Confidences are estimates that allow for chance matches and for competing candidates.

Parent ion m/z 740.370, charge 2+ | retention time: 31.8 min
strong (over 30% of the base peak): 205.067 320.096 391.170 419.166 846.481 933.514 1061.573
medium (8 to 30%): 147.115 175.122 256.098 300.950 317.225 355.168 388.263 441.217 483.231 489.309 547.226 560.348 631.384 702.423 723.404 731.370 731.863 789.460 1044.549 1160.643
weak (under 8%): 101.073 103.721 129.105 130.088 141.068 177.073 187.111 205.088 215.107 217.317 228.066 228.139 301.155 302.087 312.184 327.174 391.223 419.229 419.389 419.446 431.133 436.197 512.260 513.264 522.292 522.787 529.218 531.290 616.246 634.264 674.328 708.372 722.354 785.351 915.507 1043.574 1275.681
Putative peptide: M[Oxidation]GDVQSGSAAATAGIK
Est. probability: 0.99
Could also be: nothing close
PTMs: oxidation on M1
Monoisotopic mass: 1478.7035 Da
Share of listed intensity explained: 84%
From protein: Zinc metalloprotease (rseP, A0A2X0S747)
Protein positions: 206-221
Species: Brochothrix thermosphacta
Residues whose order the peaks leave open: M1-G2, G14-I15
Ions assigned: 101.07 [imm. Q]; 129.11 [y1-18]; 130.09 [y1-17]; 141.07 [b2-64]; 147.12 [y1]; 177.07 [a2]; 187.11 [DV-28 internal]; 205.07 [b2]; 215.11 [DV internal]; 228.14 [VQ internal]; 256.10 [b3-64]; 301.16 [SAAA internal]; 302.09 [b3-18]; 317.23 [y3]; 320.10 [b3]; 355.17 [b4-64]; 388.26 [y4]; 391.17 [a4]; 419.17 [b4]; 489.31 [y5]; 529.22 [b5-18]; 531.29 [y12^2+]; 547.23 [b5]; 560.35 [y6]; 616.25 [b6-18]; 631.38 [y7]; 634.26 [b6]; 702.42 [y8]; 708.37 [prec-64^2+]; 731.37 [prec-18^2+]; 731.86 [prec-17^2+]; 785.35 [b9-64]; 789.46 [y9]; 846.48 [y10]; 915.51 [y11-18]; 933.51 [y11]; 1044.55 [y12-17]; 1061.57 [y12]; 1160.64 [y13]; 1275.68 [y14]

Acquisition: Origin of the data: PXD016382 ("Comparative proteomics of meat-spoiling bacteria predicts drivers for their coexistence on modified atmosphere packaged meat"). Sample details: material: bacterial cells; medium: meat simulation medium; time: exponential growth phase. Proteins were digested with trypsin. Mass spectrometer: Q Exactive HF-X. Fragmentation method: HCD.